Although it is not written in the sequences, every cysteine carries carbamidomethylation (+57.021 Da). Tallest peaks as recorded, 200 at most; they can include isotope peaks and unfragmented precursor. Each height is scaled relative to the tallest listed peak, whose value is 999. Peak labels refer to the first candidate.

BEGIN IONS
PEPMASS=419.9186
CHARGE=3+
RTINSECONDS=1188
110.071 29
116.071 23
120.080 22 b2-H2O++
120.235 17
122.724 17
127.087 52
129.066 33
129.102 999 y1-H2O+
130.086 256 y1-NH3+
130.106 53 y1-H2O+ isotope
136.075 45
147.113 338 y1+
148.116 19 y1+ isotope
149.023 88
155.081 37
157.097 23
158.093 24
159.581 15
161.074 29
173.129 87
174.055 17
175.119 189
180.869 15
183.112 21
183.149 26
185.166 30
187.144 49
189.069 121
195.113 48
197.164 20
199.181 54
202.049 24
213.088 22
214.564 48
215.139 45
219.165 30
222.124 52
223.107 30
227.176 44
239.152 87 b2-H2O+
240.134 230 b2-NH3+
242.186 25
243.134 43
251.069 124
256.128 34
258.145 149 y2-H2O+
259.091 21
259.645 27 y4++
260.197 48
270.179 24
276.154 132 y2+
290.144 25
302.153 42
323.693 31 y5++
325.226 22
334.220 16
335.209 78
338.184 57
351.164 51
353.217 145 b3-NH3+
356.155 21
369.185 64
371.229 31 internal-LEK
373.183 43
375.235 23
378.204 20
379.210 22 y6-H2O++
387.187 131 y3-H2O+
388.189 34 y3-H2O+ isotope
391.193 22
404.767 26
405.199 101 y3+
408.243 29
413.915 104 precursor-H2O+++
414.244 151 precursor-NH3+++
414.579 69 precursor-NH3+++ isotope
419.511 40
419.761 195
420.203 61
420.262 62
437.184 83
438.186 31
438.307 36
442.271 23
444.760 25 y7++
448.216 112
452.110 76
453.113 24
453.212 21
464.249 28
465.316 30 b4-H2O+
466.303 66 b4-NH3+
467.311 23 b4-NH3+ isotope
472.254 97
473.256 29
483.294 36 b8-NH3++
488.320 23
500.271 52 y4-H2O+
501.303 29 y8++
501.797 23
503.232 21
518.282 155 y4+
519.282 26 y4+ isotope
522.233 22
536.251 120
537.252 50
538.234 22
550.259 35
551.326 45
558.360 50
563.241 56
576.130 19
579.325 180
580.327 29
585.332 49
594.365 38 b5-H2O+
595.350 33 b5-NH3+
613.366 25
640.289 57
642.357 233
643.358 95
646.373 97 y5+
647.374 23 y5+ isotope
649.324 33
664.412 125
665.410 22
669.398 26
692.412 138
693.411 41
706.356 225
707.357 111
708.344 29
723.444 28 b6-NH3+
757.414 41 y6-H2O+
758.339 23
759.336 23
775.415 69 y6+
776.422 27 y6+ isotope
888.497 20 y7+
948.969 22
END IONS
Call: QKLLEKIEEK
ID confidence: secure, 99%
Modified residues: none; Formula: C56H100N14O18; Precursor error: -0.0 ppm; Matched intensity: 43%; Bond coverage: 8 of 9; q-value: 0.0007; Source protein: Structural maintenance of chromosomes protein 3 (SMC3, Q9UQE7); Neutral mass: 1256.734 Da; Residues the ladder does not order: Q1-K2
Likely co-fragmented peptide: MGLVM(ox)DR, charge 2, m/z 419.20; its peaks: y1+ 175.119, b2+ 189.069, y2+ 290.144, b3+ 302.153, y3+ 437.184, y4+ 536.251, y6+ 706.356

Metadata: Species sampled: Homo sapiens. Conditions of this sample: material: nuclear extract; genotype: doxycycline-inducible 3xFlag-VCX3A; extract: anti-Flag immunoprecipitate. Digestion was done with trypsin. Run on Q Exactive HF, fragmented with HCD.